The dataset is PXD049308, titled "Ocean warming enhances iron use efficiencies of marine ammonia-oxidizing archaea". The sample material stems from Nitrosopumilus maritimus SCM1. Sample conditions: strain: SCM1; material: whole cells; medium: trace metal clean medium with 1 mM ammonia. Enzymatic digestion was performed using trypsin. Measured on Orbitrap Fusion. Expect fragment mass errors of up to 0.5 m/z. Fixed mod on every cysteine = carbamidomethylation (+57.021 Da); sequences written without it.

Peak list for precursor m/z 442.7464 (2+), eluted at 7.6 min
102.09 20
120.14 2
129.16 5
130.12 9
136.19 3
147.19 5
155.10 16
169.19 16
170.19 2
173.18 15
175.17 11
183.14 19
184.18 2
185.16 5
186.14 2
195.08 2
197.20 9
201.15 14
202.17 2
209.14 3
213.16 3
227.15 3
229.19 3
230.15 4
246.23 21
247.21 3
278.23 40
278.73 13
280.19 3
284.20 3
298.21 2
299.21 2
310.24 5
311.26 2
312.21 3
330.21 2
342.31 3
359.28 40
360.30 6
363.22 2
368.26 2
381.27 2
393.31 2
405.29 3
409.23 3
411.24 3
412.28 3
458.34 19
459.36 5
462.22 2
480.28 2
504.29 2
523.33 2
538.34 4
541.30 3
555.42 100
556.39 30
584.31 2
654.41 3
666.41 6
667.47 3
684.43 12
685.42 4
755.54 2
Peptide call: EAEPVIAR
P(correct): 99%
Modified residues: none | Formula: C38H65N11O13 | Theoretical neutral mass: 883.4763 Da | Share of listed intensity explained: 70% | Backbone bonds with an ion: 7 of 7 | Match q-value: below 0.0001 | From protein: Nucleic acid binding OB-fold tRNA/helicase-type (Nmar_0089, A9A128) | Location: 282-289 | Taxon: Nitrosopumilus maritimus | Measured neutral mass: 883.478 Da | Order not fixed by the main ion series: none
Interpreted peaks: [(555.42, "y5"), (278.23, "y5++"), (359.28, "y3"), (556.39, "y5 M+1"), (246.23, "y2"), (102.09, "a1"), (183.14, "b2-H2O"), (458.34, "y4"), (173.18, "a2"), (201.15, "b2"), (684.43, "y6"), (175.17, "y1"), (666.41, "y6-H2O"), (360.30, "y3 M+1"), (459.36, "y4 M+1"), (685.42, "y6 M+1"), (538.34, "y5-NH3"), (312.21, "b3-H2O"), (229.19, "y2-NH3"), (409.23, "b4-H2O"), (342.31, "y3-NH3"), (755.54, "y7"), (330.21, "b3")]